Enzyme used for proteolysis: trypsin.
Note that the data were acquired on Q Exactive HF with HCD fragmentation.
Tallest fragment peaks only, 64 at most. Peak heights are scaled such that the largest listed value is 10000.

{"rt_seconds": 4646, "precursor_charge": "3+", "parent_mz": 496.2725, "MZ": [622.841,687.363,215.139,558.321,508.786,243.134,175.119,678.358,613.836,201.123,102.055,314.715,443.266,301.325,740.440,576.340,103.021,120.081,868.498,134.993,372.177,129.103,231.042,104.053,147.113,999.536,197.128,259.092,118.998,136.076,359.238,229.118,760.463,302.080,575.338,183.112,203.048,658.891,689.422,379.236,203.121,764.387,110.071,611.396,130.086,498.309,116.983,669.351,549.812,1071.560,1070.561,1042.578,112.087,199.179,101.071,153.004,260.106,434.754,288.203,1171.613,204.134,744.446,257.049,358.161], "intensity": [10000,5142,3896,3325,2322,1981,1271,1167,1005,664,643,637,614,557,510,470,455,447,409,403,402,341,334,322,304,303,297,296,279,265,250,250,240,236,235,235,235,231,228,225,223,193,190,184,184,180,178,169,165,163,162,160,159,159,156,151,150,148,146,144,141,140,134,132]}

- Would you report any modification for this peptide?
  No reportable modification.

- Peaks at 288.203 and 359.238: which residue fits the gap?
  The spacing comes out at 71.035. That corresponds to alanine (A), residue mass 71.037.

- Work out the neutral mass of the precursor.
  Taking the proton mass 1.00728 off the m/z and then multiplying by 3 gives 1485.796 Da.

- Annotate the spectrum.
  imm. Q (101.071); imm. E (102.055); imm. M (104.053); imm. R-NH3 (112.087); y1 (175.119); internal-EV-CO (201.123); a2 (215.139); internal-EV (229.118); b2 (243.134); internal-EE (259.092); internal-MQ (260.106); y2 (288.203); y5++ (314.715); internal-EEV (358.161); y3 (359.238); b3 (372.177); y6++ (379.236); y7-NH3++ (434.754); y7++ (443.266); y4-NH3 (498.309); y8++ (508.786); y9-NH3++ (549.812); y9++ (558.321); y5-NH3 (611.396); y10-H2O++ (613.836); y10++ (622.841); y11-H2O++ (678.358); y11++ (687.363); y6-NH3 (740.440); y7-NH3 (868.498); y8-NH3 (999.536)

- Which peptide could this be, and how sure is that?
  {"LEEVMQELRALR": "very strong"}

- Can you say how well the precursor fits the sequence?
  Against the calculated m/z of 496.2731, the error is -1.1 ppm.

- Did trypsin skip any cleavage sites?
  1 (after R9).

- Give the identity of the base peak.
  That's y10++ at m/z 622.841, in other words the last 10 residues (EVMQELRALR), charge 2+.

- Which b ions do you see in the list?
  b2 and b3.